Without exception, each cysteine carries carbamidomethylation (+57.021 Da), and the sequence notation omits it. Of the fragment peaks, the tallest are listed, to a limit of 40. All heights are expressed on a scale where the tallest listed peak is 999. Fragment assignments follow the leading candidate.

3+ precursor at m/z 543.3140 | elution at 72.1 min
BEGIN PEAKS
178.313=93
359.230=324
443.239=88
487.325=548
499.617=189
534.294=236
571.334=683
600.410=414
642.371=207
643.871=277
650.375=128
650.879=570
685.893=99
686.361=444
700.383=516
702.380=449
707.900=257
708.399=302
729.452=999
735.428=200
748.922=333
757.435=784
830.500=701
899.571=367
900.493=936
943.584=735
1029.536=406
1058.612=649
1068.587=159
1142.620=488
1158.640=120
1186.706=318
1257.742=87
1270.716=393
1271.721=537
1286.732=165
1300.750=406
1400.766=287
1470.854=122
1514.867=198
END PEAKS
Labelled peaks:
702.380  y6
1158.640  y10
1286.732  y11
643.871  y11(2+)
708.399  y12(2+)
443.239  z4
571.334  z5
686.361  z6
900.493  z8
1029.536  z9
1142.620  z10
1270.716  z11
700.383  z12(2+)
642.371  b11(2+)
748.922  b13(2+)
359.230  c3
487.325  c4
600.410  c5
729.452  c6
830.500  c7
943.584  c8
1058.612  c9
1186.706  c10
1300.750  c11
650.879  c11(2+)
707.900  c12(2+)
757.435  c13(2+)
1271.721  z11+H
1400.766  z12+H
Call: LVEKLETLDKNNVL (99%)
PTMs: none
Chemical formula: C72H126N18O24
Calculated mass: 1626.9192 Da
Error: +0.6 ppm
Share of listed intensity explained: 88%
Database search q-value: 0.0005
Protein: Olfactomedin-4 (OLFM4, Q6UX06)
Protein's organism: Homo sapiens
Measured neutral mass: 1626.920 Da
Order not fixed by the main ion series: L1-V2

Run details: The sample derives from Homo sapiens. Experimental condition: method: Orbitrap Fusion Lumos, chymotrypsin digest, EThcD. Proteolytic enzyme: chymotrypsin. Note that fragmentation was by EThcD.